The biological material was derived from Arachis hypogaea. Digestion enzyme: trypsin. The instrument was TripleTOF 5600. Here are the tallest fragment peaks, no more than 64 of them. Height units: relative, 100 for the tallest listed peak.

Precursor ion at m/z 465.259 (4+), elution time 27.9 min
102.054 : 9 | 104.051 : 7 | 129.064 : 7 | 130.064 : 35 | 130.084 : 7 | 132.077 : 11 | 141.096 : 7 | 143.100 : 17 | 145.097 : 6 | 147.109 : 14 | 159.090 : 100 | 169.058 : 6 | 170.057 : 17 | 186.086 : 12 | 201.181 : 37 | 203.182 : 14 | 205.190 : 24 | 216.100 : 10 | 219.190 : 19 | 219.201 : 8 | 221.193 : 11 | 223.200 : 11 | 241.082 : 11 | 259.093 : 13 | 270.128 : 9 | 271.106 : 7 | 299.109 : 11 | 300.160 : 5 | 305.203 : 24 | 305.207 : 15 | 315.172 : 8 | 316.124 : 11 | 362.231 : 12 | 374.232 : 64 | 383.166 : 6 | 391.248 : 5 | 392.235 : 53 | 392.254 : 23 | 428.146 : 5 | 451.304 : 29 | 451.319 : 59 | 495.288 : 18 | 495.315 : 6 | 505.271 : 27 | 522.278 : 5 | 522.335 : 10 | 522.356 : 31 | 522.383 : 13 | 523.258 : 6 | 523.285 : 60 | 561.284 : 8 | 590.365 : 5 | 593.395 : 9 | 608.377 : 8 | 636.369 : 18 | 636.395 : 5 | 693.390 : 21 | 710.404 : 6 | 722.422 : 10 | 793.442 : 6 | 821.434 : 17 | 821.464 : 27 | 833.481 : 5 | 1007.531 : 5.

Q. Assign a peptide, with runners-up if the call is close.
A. (+304.21)-SMLGQWEEAAK(+304.21) (prob. 99%)

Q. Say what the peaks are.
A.
| m/z | ion |
|---|---|
| 451.319 | y1 |
| 522.356 | y2 |
| 593.395 | y3 |
| 523.285 | b2 |
| 636.369 | b3 |
| 693.390 | b4 |
| 1007.531 | b6 |
| 505.271 | b2-H2O |
| 495.288 | a2 |
| 608.377 | a3 |
| 102.054 | imm(E) |
| 104.051 | imm(M) |
| 159.090 | imm(W) |

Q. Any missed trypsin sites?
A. None present.

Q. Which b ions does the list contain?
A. b2, b3, b4 and b6.

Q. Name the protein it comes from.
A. STI1 domain-containing protein (Ahy_A01g002628, A0A445ERB3), residues 197 to 207; number of other genes with the same peptide: 1.